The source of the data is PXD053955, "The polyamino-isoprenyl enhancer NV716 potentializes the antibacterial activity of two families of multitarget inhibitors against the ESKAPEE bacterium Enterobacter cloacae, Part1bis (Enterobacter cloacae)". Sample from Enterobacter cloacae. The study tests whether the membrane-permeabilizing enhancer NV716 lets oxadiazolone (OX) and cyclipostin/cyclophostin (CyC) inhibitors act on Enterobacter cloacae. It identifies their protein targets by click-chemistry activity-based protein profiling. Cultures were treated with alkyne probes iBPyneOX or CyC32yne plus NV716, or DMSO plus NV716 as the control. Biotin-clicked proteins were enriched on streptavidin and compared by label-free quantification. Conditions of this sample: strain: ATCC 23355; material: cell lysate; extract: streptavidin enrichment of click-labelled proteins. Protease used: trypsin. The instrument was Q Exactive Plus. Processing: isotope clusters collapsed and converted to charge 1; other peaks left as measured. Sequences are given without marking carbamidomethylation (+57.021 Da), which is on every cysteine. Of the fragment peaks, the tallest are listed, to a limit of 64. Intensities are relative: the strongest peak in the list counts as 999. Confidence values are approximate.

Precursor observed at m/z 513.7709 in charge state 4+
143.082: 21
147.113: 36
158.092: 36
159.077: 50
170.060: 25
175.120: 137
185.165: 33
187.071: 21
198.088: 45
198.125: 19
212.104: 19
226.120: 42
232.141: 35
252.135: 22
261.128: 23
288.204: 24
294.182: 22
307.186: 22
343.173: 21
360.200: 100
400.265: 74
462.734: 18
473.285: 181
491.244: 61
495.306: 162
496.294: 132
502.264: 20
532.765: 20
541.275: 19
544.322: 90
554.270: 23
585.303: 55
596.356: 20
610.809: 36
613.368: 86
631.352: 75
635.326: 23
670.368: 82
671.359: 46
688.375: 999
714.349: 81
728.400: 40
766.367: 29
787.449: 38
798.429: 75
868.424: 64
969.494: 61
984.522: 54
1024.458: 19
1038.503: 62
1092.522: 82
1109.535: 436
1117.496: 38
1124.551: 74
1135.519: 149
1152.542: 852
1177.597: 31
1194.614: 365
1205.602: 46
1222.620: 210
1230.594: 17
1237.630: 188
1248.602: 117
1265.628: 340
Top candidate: KEAK(+43.01)THGEGGNLVGSALQGR (about even, 50%); K(+43.01)EAKTHGEGGNLVGSALQGR (less likely, 20%); (+43.01)-KEAKTHGEGGNLVGSALQGR (less likely, 15%)
Positional isomers that this scan does not fully resolve.
Neutral mass: 2051.054 Da
Fragment annotation, taking the likeliest candidate:
143.082: 21 "unassigned"
147.113: 36 "unassigned"
158.092: 36 "y1-NH3"
159.077: 50 "int SA"
170.060: 25 "unassigned"
175.120: 137 "y1"
185.165: 33 "unassigned"
187.071: 21 "int GE"
198.088: 45 "unassigned"
198.125: 19 "unassigned"
212.104: 19 "unassigned"
226.120: 42 "unassigned"
232.141: 35 "y2"
252.135: 22 "unassigned"
261.128: 23 "unassigned"
288.204: 24 "unassigned"
294.182: 22 "unassigned"
307.186: 22 "unassigned"
343.173: 21 "y3-NH3"
360.200: 100 "y3"
400.265: 74 "unassigned"
462.734: 18 "b8^2"
473.285: 181 "y4"
491.244: 61 "b9^2"
495.306: 162 "unassigned"
496.294: 132 "unassigned"
502.264: 20 "unassigned"
532.765: 20 "unassigned"
541.275: 19 "unassigned"
544.322: 90 "y5"
554.270: 23 "unassigned"
585.303: 55 "unassigned"
596.356: 20 "unassigned"
610.809: 36 "unassigned"
613.368: 86 "unassigned"
631.352: 75 "y6"
635.326: 23 "unassigned"
670.368: 82 "y7-H2O"
671.359: 46 "unassigned"
688.375: 999 "y7"
714.349: 81 "unassigned"
728.400: 40 "unassigned"
766.367: 29 "unassigned"
787.449: 38 "y8"
798.429: 75 "unassigned"
868.424: 64 "unassigned"
969.494: 61 "unassigned"
984.522: 54 "unassigned"
1024.458: 19 "unassigned"
1038.503: 62 "b10"
1092.522: 82 "unassigned"
1109.535: 436 "unassigned"
1117.496: 38 "unassigned"
1124.551: 74 "a11"
1135.519: 149 "b11-NH3"
1152.542: 852 "b11"
1177.597: 31 "unassigned"
1194.614: 365 "unassigned"
1205.602: 46 "unassigned"
1222.620: 210 "unassigned"
1230.594: 17 "unassigned"
1237.630: 188 "a12"
1248.602: 117 "b12-NH3"
1265.628: 340 "b12"